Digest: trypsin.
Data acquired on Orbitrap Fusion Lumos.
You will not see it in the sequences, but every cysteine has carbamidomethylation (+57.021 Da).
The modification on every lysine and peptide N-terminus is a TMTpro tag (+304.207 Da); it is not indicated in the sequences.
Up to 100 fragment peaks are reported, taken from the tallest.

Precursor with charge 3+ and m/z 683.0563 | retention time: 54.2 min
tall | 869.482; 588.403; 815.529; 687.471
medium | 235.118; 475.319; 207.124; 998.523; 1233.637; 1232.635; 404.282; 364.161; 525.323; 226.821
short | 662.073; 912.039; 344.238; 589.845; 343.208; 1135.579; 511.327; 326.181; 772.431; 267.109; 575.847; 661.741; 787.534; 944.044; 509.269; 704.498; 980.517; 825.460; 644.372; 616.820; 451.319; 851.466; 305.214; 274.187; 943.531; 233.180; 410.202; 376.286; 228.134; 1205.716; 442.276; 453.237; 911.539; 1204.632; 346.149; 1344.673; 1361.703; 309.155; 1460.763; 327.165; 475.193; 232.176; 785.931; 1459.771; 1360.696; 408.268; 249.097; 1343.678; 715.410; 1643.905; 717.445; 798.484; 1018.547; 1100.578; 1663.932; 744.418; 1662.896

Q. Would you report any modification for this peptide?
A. No modifications to list.

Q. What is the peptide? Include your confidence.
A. VALVQPHEPGATTVPAR - very high

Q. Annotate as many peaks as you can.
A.
m/z 343.208: y3+
m/z 442.276: y4+
m/z 644.372: y6+
m/z 715.410: y7+
m/z 772.431: y8+
m/z 869.482: y9+
m/z 998.523: y10+
m/z 1135.579: y11+
m/z 1232.635: y12+
m/z 616.820: y12++
m/z 1360.696: y13+
m/z 1459.771: y14+
m/z 404.282: b1+
m/z 475.319: b2+
m/z 588.403: b3+
m/z 687.471: b4+
m/z 815.529: b5+
m/z 525.323: b7++
m/z 589.845: b8++
m/z 326.181: y3-NH3+
m/z 851.466: y9-H2O+
m/z 980.517: y10-H2O+
m/z 1343.678: y13-NH3+
m/z 744.418: b12-NH3++
m/z 376.286: a1+
m/z 787.534: a5+
m/z 207.124: int(PH-CO)
m/z 228.134: int(VQ)
m/z 235.118: int(PH)
m/z 249.097: int(HE-H2O)
m/z 267.109: int(HE)
m/z 327.165: int(PGAT)
m/z 346.149: int(PHE-H2O)
m/z 364.161: int(PHE)
m/z 305.214: whole tag
m/z 1233.637: y12+ M+1
m/z 1344.673: y13-NH3+ M+1
m/z 1361.703: y13+ M+1
m/z 1460.763: y14+ M+1